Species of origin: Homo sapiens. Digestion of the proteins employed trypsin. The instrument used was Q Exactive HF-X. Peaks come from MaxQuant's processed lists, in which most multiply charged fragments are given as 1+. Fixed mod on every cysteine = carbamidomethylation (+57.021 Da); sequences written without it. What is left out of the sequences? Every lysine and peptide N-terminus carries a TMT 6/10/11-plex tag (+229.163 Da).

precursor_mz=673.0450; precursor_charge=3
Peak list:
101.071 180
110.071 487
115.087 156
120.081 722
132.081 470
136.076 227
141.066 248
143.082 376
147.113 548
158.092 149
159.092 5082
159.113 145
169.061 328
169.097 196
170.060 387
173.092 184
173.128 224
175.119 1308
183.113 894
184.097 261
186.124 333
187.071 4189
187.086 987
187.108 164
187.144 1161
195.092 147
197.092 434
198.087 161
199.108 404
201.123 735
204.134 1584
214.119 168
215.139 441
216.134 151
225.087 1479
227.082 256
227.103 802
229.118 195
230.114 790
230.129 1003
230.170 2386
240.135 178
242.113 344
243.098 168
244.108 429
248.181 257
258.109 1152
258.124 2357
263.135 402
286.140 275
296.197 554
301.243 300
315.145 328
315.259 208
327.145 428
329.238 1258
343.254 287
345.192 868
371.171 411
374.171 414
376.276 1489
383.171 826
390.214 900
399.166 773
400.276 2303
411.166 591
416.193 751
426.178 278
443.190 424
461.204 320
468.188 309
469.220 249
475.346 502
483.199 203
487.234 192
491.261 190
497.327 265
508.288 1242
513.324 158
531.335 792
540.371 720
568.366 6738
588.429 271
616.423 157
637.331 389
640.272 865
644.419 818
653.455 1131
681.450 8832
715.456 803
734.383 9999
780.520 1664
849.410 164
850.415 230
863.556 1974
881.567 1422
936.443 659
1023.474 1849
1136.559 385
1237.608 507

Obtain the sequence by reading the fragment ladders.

The neutral mass of the precursor (m/z 673.0450, 3+) is 2016.113 Da.

The y series goes from the C-terminus, and its starting value is water plus a proton (19.018):
y1 175.119: +156.101 = R
y? 508.288: +333.169 = residues left unassigned
y? 637.331: +129.043 = E
y? 734.383: +97.052 = P
y? 849.410: +115.027 = D
y? 936.443: +87.033 = S
y? 1023.474: +87.031 = S
y? 1136.559: +113.085 = L/I
y? 1237.608: +101.049 = T
From the end of the y ladder to the whole peptide (MH+): 779.51 = residues left unassigned

With a proton (1.007) as the starting point, the b ladder from the N-terminus reads:
b1 329.238: +328.231 = V with the terminal +229.16
b2 400.276: +71.038 = A
b3 497.327: +97.051 = P
b4 568.366: +71.039 = A
b5 681.450: +113.084 = L/I
b6 780.520: +99.070 = V
b7 881.567: +101.047 = T

Combined: VAPALVTLSSDPE<gap 333.169>R. These steps give only the mass of each gap. L stands for leucine or isoleucine, which have the same mass.

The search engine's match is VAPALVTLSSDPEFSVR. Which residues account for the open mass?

333.169 = FSV (calculated 333.169)
The whole peptide comes to 2016.109 Da, against 2016.113 measured.

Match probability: 99%
Peak identities: y1 (175.119) | y4 (508.288) | y5 (637.331) | y6 (734.383) | y7 (849.410) | y8 (936.443) | y9 (1023.474) | y10 (1136.559) | y11 (1237.608) | b1 (329.238) | b2 (400.276) | b3 (497.327) | b4 (568.366) | b5 (681.450) | b6 (780.520) | b7 (881.567) | y1-NH3 (158.092) | y4-NH3 (491.261) | b7-H2O (863.556) | a1 (301.243) | a4 (540.371) | a5 (653.455) | internal-SV-CO (159.113) | internal-AP (169.097) | internal-VT-CO (173.128) | internal-VT-H2O (183.113) | internal-SV (187.108) | internal-TL-CO (187.144) | internal-PE-CO (199.108) | internal-VT (201.123) | internal-TL (215.139) | internal-PE (227.103) | internal-APA (240.135) | internal-PEF (374.171) | internal-PEFS (461.204) | imm(F) (120.081) | tag ion (230.170)